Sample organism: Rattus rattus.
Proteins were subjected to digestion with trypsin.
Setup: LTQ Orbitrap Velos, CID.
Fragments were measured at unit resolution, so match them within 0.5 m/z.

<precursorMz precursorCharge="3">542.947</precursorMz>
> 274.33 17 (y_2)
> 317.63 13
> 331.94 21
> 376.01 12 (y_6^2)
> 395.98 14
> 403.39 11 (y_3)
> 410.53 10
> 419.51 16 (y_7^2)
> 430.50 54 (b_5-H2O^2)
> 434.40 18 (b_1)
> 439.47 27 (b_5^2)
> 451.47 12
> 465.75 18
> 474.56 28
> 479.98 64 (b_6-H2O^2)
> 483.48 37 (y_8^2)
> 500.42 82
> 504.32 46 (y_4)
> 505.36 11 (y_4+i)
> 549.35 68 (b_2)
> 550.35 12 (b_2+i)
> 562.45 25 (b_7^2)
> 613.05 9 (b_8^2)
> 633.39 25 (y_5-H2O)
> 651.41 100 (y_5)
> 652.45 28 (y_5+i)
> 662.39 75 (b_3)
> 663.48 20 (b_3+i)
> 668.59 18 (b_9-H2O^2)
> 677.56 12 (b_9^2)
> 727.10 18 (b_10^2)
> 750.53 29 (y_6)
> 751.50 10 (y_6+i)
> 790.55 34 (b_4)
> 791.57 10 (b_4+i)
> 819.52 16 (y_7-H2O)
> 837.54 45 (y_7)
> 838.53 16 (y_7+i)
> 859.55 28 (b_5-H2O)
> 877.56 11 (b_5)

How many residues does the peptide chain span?
It contains 11 residues.

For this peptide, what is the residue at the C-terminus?
R (arginine).

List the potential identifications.
(itraq8)-EDIQSVM(ox)TEVR [99%]

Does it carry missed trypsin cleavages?
Missed cleavages: none.

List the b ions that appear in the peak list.
b1, b2, b3, b4, b5, b7, b8, b9 and b10.